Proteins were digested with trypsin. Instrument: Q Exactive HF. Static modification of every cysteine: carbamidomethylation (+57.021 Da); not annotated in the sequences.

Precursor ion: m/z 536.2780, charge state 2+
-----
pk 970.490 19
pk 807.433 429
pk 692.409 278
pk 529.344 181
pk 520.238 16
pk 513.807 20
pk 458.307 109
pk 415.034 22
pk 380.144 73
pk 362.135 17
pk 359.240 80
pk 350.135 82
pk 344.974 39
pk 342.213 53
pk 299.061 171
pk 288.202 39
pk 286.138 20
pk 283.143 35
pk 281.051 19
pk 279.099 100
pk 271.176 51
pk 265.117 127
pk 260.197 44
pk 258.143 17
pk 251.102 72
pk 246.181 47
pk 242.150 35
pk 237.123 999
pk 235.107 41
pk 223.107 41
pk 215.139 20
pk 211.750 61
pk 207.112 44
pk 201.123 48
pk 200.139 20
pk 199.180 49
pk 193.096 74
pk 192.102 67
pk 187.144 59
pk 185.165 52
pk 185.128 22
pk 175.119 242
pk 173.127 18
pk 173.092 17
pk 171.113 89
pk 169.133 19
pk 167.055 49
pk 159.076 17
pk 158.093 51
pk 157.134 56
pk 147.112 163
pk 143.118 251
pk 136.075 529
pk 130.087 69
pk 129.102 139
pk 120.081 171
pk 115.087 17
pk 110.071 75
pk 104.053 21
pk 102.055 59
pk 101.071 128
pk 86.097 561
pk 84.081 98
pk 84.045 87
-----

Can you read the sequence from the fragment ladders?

Neutral precursor mass: 1070.541 Da, from m/z 536.2780 at charge 2+.

y ladder as read from the C-terminus, with water plus a proton (19.018) as the base:
y1 175.119: +156.101 = R
y2 288.202: +113.083 = L/I
y3 359.240: +71.038 = A
y4 458.307: +99.067 = V
y5 529.344: +71.037 = A
y6 692.409: +163.065 = Y
y7 807.433: +115.024 = D
y8 970.490: +163.057 = Y
Going from the last y ion to the whole peptide (MH+): 101.06 = T

b series read N-terminus first; origin at a proton (1.007):
b2 265.117: +264.110 = a gap that could be T + Y
b3 380.144: +115.027 = D

The peptide assignment is TYDYAVALR, for which the calculated mass is 1070.540 Da. The masses do not tell L from I, so that choice is not read from the ladders.

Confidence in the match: 0.99
Ions assigned:
175.119 → y1
288.202 → y2
359.240 → y3
458.307 → y4
529.344 → y5
692.409 → y6
807.433 → y7
970.490 → y8
265.117 → b2
380.144 → b3
158.093 → y1-NH3
271.176 → y2-NH3
342.213 → y3-NH3
362.135 → b3-H2O
237.123 → a2
143.118 → int. AV-CO
157.134 → int. AL-CO
171.113 → int. AV
185.128 → int. AL
207.112 → int. YA-CO
235.107 → int. YA
242.150 → int. AVA
251.102 → int. YD-CO
279.099 → int. YD
350.135 → int. DYA
86.097 → imm. L/I
136.075 → imm. Y